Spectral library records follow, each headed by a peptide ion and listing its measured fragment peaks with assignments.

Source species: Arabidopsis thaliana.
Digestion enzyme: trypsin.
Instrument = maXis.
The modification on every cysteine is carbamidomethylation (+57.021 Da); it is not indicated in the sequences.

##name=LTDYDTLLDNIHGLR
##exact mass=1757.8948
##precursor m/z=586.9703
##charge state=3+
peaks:
243.1289,129
279.0969,139
285.1471,177
299.1568,141
312.1558,142 "b3-18"
327.1384,143
330.1640,239 "b3"
362.1320,149
373.2793,161
403.2238,207
414.2314,200
432.2183,127
444.1814,159
457.6977,195
475.2174,158 "b4-18"
477.1624,159
482.2795,141 "y4"
520.3148,131
584.2831,163
589.3676,151
590.3204,182
590.3380,217
595.3679,202 "y5"
599.2936,141
611.2513,158
633.4132,149
655.3080,129
709.4092,170 "y6"
752.3793,161
756.3328,138
804.3726,136 "b7-18"
818.4296,150
824.4357,534 "y7"
862.4784,197
912.5214,999
920.4969,173 "y8-17"
937.5184,599 "y8"
1025.6040,169
1050.6019,206 "y9"
1079.9609,252
P(correct): 0.99